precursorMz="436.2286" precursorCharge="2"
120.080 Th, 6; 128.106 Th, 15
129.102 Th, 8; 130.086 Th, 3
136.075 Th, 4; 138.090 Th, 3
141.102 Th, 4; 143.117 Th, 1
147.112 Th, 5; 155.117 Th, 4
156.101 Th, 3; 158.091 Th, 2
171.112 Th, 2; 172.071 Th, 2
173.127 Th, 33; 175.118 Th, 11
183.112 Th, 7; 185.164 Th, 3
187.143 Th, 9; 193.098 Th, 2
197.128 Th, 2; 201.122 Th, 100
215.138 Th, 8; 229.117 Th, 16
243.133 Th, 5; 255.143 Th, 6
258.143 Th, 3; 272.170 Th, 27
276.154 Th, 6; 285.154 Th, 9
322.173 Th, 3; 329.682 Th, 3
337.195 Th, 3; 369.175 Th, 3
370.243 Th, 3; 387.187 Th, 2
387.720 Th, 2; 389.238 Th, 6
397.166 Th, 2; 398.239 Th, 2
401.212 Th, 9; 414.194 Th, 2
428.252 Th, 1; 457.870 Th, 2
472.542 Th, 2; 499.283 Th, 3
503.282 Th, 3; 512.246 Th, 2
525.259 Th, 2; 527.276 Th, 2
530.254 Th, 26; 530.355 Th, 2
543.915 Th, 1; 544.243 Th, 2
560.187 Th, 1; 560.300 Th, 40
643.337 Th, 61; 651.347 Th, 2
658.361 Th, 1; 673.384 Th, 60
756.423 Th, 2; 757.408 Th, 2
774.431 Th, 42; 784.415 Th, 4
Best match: DILEEPR (almost certain)
Mass error: -2.3 ppm | Bond coverage: 6 of 6 | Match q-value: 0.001 | From protein: Cell division cycle protein 27 homolog (mat-1, Q9N593) | Protein positions: 126-132 | Precursor neutral mass: 870.443 Da | Order taken from the database: none
Interpreted peaks:
175.118	y1
272.170	y2
401.212	y3
530.254	y4
643.337	y5
322.173	y5 2+
756.423	y6
229.117	b2
158.091	y1-NH3
255.143	y2-NH3
512.246	y4-H2O
201.122	a2
215.138	int LE-CO
243.133	int LE

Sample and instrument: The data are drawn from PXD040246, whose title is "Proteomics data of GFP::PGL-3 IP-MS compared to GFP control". The sample was sourced from Caenorhabditis elegans. Recorded for this sample: material: embryos; treatment: heat stress (26 °C); extract: GFP-Trap immunoprecipitation. The digestion used trypsin. Run on Orbitrap Exploris 480, fragmented with HCD.